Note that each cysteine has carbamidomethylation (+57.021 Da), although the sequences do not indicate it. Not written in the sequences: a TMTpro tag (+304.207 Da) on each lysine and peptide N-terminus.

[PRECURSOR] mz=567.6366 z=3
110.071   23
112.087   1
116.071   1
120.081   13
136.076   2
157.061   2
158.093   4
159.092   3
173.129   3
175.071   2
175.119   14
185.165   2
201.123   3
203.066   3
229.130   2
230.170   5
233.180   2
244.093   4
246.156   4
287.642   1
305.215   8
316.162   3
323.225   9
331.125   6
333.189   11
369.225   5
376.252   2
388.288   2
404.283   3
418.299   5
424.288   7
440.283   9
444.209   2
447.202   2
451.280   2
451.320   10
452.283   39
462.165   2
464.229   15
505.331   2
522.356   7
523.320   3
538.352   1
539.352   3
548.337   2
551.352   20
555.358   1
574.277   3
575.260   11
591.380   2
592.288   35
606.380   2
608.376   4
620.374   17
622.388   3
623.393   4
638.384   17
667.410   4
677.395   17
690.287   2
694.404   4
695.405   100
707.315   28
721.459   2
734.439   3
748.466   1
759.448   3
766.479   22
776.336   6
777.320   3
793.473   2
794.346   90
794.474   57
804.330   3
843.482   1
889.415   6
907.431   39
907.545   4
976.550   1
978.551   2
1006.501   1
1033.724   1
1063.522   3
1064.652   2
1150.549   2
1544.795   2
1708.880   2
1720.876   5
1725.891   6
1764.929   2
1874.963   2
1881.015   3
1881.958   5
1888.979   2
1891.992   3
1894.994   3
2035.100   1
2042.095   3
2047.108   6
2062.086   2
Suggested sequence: FVSGVLSDQMSAR
Estimated confidence: firm
PTMs: only the fixed ones; Calculated mass: 1699.8888 Da; Matched intensity: 76%; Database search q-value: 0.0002; Protein: Solute carrier family 37 member 4 (Slc37a4, A0A0G2JTY3); Residues: 70-82; Taxon: Rattus norvegicus; Measured neutral mass: 1699.888 Da
Ion assignments: {"y_1+ +R": 175.119, "y_2+ +A": 246.156, "y_3+ +S": 333.189, "y_4+ +M": 464.229, "y_5+ +Q": 592.288, "y_6+ +D": 707.315, "y_7+ +S": 794.346, "y_8+ +L": 907.431, "y_9+ +V": 1006.501, "y_10+ +G": 1063.522, "y_11+ +S": 1150.549, "b_1+ +F": 452.283, "b_2+ +V": 551.352, "b_3+ +S": 638.384, "b_4+ +G": 695.405, "b_5+ +V": 794.474, "y_1-NH3+": 158.093, "y_2-NH3+": 229.130, "y_3-NH3+": 316.162, "y_4-NH3+": 447.202, "y_5-H2O+": 574.277, "y_5-NH3+": 575.260, "y_5-H2O++": 287.642, "y_6-NH3+": 690.287, "y_7-H2O+": 776.336, "y_7-NH3+": 777.320, "y_8-H2O+": 889.415, "b_3-H2O+": 620.374, "b_4-H2O+": 677.395, "a_1+": 424.288, "a_4+": 667.410, "a_5+": 766.479, "int LS-CO": 173.129, "int SD-CO": 175.071, "int LS": 201.123, "int SD": 203.066, "int DQ": 244.093, "int SDQ": 331.125, "int LSDQ": 444.209, "int SDQM": 462.165, "imm R-NH3": 112.087, "imm F": 120.081, "tag ion": 305.215}

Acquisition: The sample was taken from Rattus norvegicus. Digestion of the proteins employed trypsin. Instrument used: Q Exactive HF.